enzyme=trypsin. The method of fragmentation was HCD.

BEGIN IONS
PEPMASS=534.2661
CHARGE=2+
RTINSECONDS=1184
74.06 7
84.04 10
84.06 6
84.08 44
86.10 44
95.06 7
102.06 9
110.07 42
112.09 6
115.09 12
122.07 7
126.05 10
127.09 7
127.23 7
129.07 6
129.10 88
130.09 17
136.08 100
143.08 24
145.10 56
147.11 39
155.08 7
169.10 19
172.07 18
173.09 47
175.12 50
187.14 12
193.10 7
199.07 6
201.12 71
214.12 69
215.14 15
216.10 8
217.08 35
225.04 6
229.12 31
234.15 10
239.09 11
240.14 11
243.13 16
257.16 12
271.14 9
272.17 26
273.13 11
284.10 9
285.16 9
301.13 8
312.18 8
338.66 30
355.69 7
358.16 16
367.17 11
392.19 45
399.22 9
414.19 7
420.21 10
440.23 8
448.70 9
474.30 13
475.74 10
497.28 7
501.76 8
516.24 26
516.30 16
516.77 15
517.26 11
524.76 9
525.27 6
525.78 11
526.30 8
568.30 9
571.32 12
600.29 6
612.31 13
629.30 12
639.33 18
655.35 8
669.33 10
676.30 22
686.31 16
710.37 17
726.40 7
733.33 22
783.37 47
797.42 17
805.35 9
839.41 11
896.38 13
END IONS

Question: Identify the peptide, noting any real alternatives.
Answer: DLEAAQQHR - 99%

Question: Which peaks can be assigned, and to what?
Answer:
mz,ion
175.12,y1
312.18,y2
440.23,y3
568.30,y4
639.33,y5
710.37,y6
355.69,y6^2+
839.41,y7
420.21,y7^2+
229.12,b2
358.16,b3
201.12,a2
271.14,AAQ internal
84.04,immonium E-18
86.10,immonium L/I
102.06,immonium E
110.07,immonium H
112.09,immonium R-17